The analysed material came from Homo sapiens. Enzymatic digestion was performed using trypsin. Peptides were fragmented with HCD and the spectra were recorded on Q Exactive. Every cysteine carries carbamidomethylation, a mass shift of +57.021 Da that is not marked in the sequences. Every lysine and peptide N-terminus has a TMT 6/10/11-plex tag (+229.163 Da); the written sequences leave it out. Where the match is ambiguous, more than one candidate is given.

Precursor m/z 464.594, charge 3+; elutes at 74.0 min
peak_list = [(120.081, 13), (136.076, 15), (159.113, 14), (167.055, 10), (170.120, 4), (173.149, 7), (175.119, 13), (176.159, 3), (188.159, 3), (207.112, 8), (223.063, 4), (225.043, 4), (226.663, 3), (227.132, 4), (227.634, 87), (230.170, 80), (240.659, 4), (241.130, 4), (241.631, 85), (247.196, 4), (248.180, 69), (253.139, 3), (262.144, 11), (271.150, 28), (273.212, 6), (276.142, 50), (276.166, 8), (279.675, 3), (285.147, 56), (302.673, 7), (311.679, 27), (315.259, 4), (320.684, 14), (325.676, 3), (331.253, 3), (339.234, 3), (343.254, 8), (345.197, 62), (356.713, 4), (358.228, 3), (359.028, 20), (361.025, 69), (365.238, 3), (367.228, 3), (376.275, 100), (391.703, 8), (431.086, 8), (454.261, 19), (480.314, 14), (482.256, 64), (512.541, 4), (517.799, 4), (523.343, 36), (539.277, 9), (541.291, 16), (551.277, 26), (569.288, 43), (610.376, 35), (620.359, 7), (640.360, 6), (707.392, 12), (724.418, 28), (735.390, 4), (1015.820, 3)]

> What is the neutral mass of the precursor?
Taking the proton mass 1.00728 off the m/z and then multiplying by 3 gives 1390.760 Da.

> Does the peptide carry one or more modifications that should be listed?
None to report.

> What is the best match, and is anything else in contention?
DHSVNSFK [0.99]

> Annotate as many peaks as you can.
| m/z | ion |
|---|---|
| 376.275 | y1 |
| 523.343 | y2 |
| 610.376 | y3 |
| 724.418 | y4 |
| 345.197 | b1 |
| 482.256 | b2 |
| 241.631 | b2 2+ |
| 569.288 | b3 |
| 285.147 | b3 2+ |
| 391.703 | b5 2+ |
| 707.392 | y4-NH3 |
| 551.277 | b3-H2O |
| 276.142 | b3-H2O 2+ |
| 325.676 | b4-H2O 2+ |
| 454.261 | a2 |
| 541.291 | a3 |
| 120.081 | imm F |
| 230.170 | tag ion |

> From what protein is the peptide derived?
WASH complex subunit 2C (WASHC2C, Q9Y4E1), residues 907 to 914.